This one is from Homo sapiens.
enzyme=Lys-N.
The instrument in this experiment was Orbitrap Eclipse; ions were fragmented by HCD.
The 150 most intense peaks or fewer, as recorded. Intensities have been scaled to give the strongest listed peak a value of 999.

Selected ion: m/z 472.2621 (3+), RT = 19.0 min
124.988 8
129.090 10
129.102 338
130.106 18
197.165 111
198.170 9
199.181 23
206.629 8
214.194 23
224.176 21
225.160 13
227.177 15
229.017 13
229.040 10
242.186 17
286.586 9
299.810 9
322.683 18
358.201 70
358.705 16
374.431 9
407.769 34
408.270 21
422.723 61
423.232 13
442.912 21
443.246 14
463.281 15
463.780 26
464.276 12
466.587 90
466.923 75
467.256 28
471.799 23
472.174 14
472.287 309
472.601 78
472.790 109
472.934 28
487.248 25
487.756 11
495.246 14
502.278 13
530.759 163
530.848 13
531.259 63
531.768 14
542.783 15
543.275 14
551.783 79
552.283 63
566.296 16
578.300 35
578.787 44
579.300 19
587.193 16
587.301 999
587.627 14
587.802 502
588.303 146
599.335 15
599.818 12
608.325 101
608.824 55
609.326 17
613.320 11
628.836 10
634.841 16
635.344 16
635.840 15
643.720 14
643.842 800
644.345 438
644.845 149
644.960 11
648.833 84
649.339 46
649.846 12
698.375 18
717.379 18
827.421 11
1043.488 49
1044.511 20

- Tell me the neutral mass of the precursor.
  1413.764 Da, calculated as (m/z − 1.00728) × 3.

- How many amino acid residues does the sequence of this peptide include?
  It has 12 residues.

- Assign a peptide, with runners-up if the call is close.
  - KILSEEGRRQQA - confident

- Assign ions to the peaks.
  y(4): 502.278
y(6)²⁺ +GR: 358.201
y(7)²⁺ +E: 422.723
y(8)²⁺ +E: 487.248
y(9)²⁺ +S: 530.759
y(10)²⁺ +L: 587.301
y(11)²⁺ +I: 643.842
b(2) +KI: 242.186
b(10)²⁺: 599.335
y(6)-NH3: 698.375
y(7)-NH3: 827.421
y(9)-NH3: 1043.488
y(10)-H2O²⁺: 578.300
y(10)-NH3²⁺: 578.787
y(11)-H2O²⁺: 634.841
b(2)-H2O: 224.176
b(2)-NH3: 225.160
a(2): 214.194
prec-NH3³⁺: 466.587
int IL-CO: 199.181
int IL: 227.177
y(6)²⁺+i: 358.705
prec-NH3³⁺+i: 466.923
prec-NH3³⁺+2i: 467.256
y(9)²⁺+i: 531.259
y(10)²⁺+i: 587.802
y(10)²⁺+2i: 588.303
y(11)-H2O²⁺+i: 635.344
y(11)-H2O²⁺+2i: 635.840
y(11)²⁺+i: 644.345
y(11)²⁺+2i: 644.845

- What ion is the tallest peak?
  m/z 587.301 is due to y(10)²⁺, that is, the last 10 residues (LSEEGRRQQA), charge 2+.

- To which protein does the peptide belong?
  Voltage-gated potassium channel subunit beta-2 (KCNAB2, Q13303), residues 276 to 287.

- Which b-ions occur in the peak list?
  b2 and b10.

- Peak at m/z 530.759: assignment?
  The m/z 530.759 peak is y(9)²⁺, meaning the last 9 residues (SEEGRRQQA), charge 2+.